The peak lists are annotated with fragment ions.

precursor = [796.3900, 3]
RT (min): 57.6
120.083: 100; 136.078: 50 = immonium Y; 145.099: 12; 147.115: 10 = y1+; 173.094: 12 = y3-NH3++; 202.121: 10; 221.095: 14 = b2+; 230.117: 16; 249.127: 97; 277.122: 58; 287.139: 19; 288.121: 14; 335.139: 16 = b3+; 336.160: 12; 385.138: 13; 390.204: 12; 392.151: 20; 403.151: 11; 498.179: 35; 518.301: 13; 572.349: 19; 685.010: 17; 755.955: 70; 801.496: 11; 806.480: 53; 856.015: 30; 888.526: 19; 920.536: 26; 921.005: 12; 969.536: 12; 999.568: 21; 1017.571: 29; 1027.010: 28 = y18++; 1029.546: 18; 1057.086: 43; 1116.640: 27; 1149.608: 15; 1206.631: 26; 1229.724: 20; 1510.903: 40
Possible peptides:
1) YGNPDATDEELWHALEIAQSK [60%]
Observed mass: 2386.148 Da

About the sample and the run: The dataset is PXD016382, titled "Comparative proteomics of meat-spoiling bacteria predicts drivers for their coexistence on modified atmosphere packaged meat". Sample conditions: material: bacterial cells; medium: meat simulation medium; time: exponential growth phase. The protease used was trypsin. The spectra come from Q Exactive HF-X, and fragmentation was by HCD.